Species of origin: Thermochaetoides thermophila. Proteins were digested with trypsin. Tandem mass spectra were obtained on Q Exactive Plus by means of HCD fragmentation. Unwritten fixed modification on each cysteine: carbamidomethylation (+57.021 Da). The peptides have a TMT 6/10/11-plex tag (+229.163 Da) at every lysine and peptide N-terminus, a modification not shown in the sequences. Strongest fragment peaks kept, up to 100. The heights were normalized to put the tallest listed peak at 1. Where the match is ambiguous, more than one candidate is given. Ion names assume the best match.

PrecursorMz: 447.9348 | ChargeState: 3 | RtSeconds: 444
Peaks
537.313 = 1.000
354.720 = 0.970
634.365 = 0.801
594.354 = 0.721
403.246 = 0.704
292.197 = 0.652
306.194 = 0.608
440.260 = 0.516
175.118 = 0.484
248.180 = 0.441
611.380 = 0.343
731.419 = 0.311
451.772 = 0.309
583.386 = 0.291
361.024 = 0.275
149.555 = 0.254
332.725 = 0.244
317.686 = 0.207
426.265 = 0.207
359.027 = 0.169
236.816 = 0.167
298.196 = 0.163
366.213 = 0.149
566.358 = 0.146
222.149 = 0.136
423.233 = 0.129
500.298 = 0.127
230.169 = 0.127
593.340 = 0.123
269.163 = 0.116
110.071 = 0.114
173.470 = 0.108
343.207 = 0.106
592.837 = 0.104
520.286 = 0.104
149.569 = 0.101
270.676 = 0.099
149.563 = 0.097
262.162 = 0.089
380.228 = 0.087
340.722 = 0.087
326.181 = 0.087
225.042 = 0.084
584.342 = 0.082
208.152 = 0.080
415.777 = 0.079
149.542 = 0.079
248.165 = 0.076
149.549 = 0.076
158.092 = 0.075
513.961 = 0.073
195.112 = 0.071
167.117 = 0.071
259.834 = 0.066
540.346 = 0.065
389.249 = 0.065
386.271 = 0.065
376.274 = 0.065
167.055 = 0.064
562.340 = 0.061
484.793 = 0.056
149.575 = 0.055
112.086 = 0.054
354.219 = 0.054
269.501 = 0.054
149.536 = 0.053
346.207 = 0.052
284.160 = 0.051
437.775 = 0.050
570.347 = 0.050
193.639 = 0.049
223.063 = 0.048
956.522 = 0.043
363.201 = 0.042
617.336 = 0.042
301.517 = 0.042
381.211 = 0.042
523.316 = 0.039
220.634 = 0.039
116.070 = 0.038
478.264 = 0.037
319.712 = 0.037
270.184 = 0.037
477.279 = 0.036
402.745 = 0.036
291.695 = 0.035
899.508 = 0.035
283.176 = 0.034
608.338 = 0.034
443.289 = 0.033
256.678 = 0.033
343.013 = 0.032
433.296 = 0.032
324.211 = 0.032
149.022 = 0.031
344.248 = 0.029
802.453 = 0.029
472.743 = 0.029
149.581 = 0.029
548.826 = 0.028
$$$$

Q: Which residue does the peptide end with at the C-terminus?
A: That is arginine (R).

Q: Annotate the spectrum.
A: 175.118 [y1 +R], 343.207 [y3 +PA], 440.260 [y4 +P], 220.634 [y4++], 537.313 [y5 +P], 269.163 [y5++], 634.365 [y6 +P], 317.686 [y6++], 731.419 [y7 +P], 366.213 [y7++], 802.453 [y8 +A], 899.508 [y9 +P], 956.522 [y10 +G], 386.271 [b1 +R], 193.639 [b1++], 443.289 [b2 +G], 222.149 [b2++], 540.346 [b3 +P], 270.676 [b3++], 611.380 [b4 +A], 306.194 [b4++], 354.720 [b5++ +P], 403.246 [b6++ +P], 451.772 [b7++ +P], 500.298 [b8++ +P], 548.826 [b9++ +P], 584.342 [b10++ +A], 158.092 [y1-NH3], 326.181 [y3-NH3], 423.233 [y4-NH3], 520.286 [y5-NH3], 617.336 [y6-NH3], 426.265 [b2-NH3], 523.316 [b3-NH3], 262.162 [b3-NH3++], 594.354 [b4-NH3], 346.207 [b5-NH3++], 583.386 [a4], 167.117 [internal PP-CO], 195.112 [internal PP], 363.201 [internal PAPP], 112.086 [Imm-R-NH3], 230.169 [intact tag]

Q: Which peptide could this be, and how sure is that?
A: RGPAPPPPPAR [99%]